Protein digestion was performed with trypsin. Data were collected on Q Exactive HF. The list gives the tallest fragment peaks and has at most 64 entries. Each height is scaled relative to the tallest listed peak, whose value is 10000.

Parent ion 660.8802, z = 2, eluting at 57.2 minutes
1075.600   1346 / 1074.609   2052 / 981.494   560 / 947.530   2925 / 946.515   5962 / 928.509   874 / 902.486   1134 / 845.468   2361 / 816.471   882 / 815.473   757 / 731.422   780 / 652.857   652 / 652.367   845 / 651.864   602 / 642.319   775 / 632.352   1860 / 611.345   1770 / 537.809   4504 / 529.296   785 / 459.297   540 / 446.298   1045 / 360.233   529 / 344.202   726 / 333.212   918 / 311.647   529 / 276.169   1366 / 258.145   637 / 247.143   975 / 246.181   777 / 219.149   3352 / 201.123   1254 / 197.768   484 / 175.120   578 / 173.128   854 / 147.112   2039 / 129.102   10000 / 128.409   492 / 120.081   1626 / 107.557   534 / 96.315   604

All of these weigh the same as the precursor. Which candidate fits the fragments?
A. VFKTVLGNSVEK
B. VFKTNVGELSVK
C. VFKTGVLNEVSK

Candidate B. The matched b and y ions number 7 for A, 12 for B and 8 for C.

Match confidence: near certain
Annotation: immonium F at 120.081 | y1-H2O at 129.102 | y1 at 147.112 | LS-CO internal at 173.128 | LS internal at 201.123 | a2 at 219.149 | y2 at 246.181 | b2 at 247.143 | FK internal at 276.169 | y3 at 333.212 | y4 at 446.298 | y10++ at 537.809 | y11++ at 611.345 | y6 at 632.352 | prec-H2O++ at 651.864 | prec-NH3++ at 652.367 | y7 at 731.422 | y8 at 845.468 | y9-H2O at 928.509 | y9 at 946.515 | y10 at 1074.609